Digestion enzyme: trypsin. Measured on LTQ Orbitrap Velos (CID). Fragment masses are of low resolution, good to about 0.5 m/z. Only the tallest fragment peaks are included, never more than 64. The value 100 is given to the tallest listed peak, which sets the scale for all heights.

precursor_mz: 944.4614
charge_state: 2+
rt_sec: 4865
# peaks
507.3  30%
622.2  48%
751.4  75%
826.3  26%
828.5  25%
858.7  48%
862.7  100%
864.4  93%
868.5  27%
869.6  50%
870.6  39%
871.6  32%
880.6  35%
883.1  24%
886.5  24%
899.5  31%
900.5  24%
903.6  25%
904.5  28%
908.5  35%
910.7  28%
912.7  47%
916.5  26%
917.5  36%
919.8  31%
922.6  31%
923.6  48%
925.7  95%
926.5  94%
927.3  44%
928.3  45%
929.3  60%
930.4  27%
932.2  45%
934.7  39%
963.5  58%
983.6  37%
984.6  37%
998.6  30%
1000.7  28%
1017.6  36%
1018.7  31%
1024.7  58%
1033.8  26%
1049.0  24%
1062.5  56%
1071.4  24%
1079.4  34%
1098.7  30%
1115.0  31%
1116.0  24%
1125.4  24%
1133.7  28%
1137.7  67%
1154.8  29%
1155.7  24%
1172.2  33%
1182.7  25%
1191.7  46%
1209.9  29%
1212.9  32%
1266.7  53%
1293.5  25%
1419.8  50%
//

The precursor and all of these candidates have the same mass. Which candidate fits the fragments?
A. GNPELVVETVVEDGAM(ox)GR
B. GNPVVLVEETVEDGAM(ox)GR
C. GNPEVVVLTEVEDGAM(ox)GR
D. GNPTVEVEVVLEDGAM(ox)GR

Candidate D: GNPTVEVEVVLEDGAM(ox)GR. Matches (b and y ions) = 6 for A, 7 for B, 6 for C and 14 for D.

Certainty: confident
Explained peaks: 507.3: y5; 622.2: y6; 751.4: y7; 864.4: y8; 963.5: y9; 1062.5: y10; 1191.7: y11; 1419.8: y13; 826.3: b8; 925.7: b9; 1024.7: b10; 1137.7: b11; 1266.7: b12